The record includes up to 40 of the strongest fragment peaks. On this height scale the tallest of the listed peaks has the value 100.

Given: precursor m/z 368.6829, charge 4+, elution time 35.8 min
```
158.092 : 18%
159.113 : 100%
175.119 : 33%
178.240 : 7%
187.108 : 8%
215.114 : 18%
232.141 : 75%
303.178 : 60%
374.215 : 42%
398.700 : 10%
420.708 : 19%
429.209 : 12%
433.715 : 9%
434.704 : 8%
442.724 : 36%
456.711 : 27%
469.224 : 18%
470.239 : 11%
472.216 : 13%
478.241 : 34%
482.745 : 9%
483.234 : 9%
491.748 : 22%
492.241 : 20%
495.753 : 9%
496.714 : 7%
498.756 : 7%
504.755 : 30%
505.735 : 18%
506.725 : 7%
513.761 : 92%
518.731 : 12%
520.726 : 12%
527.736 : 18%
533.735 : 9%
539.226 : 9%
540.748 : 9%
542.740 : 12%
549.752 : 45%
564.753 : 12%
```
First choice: SVITTTISAADAAGR with a calcium ion in place of two protons (+37.947 Da) (unlocalised) - low
Neutral mass: 1470.702 Da
Ions assigned:
```
158.092 : 18% y1-NH3
159.113 : 100% a2
175.119 : 33% y1
178.240 : 7% ?
187.108 : 8% b2
215.114 : 18% y2-NH3
232.141 : 75% y2
303.178 : 60% y3
374.215 : 42% y4
398.700 : 10% ?
420.708 : 19% ?
429.209 : 12% ?
433.715 : 9% ?
434.704 : 8% ?
442.724 : 36% ?
456.711 : 27% ?
469.224 : 18% ?
470.239 : 11% ?
472.216 : 13% ?
478.241 : 34% ?
482.745 : 9% ?
483.234 : 9% ?
491.748 : 22% ?
492.241 : 20% ?
495.753 : 9% ?
496.714 : 7% ?
498.756 : 7% ?
504.755 : 30% ?
505.735 : 18% ?
506.725 : 7% ?
513.761 : 92% ?
518.731 : 12% ?
520.726 : 12% ?
527.736 : 18% ?
533.735 : 9% ?
539.226 : 9% ?
540.748 : 9% ?
542.740 : 12% ?
549.752 : 45% ?
564.753 : 12% ?
```

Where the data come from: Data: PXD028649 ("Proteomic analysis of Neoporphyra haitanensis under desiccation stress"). Biological source: Pyropia haitanensis. Conditions of this sample: material: thalli; treatment: desiccation to 5% relative water content. Cleaved with trypsin. Fragmentation: HCD; instrument: Orbitrap Fusion Lumos.